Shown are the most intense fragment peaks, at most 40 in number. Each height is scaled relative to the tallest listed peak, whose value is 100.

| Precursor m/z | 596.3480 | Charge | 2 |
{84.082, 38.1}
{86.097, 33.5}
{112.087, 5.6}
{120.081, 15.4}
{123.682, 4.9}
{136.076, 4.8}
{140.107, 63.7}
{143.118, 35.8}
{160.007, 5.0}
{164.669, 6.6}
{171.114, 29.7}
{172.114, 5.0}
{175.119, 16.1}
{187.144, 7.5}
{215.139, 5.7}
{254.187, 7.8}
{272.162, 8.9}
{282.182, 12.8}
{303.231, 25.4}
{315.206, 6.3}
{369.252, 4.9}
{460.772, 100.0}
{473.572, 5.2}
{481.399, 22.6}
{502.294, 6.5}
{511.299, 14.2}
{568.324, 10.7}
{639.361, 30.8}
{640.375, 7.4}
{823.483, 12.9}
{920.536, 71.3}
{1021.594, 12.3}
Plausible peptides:
1. GITPK(+56.03)AFVFR [good, 90%]
Chemical formula: C58H90N14O13 | Theoretical neutral mass: 1190.6812 Da | Error: +0.2 ppm | Matched intensity: 69% | Bond coverage: 6 of 9 | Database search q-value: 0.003 | Organism: Homo sapiens | Measured neutral mass: 1190.681 Da | Order not fixed by the main ion series: G1-I2, F7-F9
Identified fragments: immonium L/I 86.097 | immonium R-NH3 112.087 | immonium F 120.081 | a(2) 143.118 | b(2) 171.114 | y(1) 175.119 | int IT-CO 187.144 | int IT 215.139 | int PK(+56.03)-CO 254.187 | b(3) 272.162 | int PK(+56.03) 282.182 | y(7)++ 460.772 | y(8)-H2O++ 502.294 | y(8)++ 511.299 | y(4) 568.324 | y(5) 639.361 | y(6) 823.483 | y(7) 920.536 | y(8) 1021.594

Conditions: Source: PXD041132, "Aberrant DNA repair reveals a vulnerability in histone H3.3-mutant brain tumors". The biological material was derived from Homo sapiens. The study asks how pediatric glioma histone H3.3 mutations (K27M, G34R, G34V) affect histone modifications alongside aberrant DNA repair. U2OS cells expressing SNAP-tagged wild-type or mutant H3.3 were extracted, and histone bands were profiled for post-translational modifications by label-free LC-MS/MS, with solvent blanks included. Sample details: strain: U2OS; material: cells (histone gel bands from total extract). Proteins were proteolysed with trypsin. Run on Q Exactive HF, fragmented with HCD.